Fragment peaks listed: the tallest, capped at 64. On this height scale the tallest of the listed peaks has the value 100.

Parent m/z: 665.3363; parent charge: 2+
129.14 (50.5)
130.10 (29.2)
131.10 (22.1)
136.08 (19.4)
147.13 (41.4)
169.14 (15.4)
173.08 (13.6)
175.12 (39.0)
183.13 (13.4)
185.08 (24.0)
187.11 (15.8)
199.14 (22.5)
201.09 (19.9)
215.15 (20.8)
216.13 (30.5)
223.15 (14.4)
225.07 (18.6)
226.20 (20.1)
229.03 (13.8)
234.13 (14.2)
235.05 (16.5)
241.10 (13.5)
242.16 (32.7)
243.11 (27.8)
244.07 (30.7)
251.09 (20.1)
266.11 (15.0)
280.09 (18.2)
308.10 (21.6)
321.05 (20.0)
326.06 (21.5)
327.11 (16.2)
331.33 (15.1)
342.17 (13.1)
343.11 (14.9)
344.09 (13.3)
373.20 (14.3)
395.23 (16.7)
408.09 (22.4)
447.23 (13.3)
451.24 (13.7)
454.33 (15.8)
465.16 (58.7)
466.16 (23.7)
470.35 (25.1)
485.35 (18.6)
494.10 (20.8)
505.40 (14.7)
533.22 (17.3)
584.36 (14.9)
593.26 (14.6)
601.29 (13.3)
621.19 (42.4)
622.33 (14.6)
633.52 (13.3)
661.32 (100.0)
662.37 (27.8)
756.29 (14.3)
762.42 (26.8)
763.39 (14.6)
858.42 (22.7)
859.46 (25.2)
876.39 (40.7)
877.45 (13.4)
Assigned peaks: 147.13 y(1) +K; 234.13 y(2) +S; 321.05 y(3) +S; 408.09 y(4) +S; 465.16 y(5) +G; 661.32 y(7) +PV; 331.33 y(7)++; 762.42 y(8) +T; 876.39 y(9) +N; 326.06 b(3) +[-17.0265]-QTL; 454.33 b(4) +Q; 129.14 y(1)-H2O; 858.42 y(9)-H2O; 308.10 b(3)-H2O; 185.08 a(2); 466.16 y(5) isotope; 662.37 y(7) isotope; 763.39 y(8) isotope; 877.45 y(9) isotope
Candidate: [-17.0265]-QTLQNTPVGSSSK (probable, 95%)
Chemical formula: C55H92N16O22
Monoisotopic mass: 1328.6572 Da
Precursor mass error: +0.6 ppm
Explained intensity: 40%
Bonds covered: 9 of 12
From protein: Protein transport protein Sec16A (Sec16a, E9QAT4)
Order taken from the database: Q1-L3, P7-V8

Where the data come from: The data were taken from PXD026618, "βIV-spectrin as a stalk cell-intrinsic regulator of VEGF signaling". Sample organism: Mus musculus. Sample details: material: endothelial cells. Measured on Orbitrap Fusion Lumos. Fragment m/z values are accurate only to about 0.5.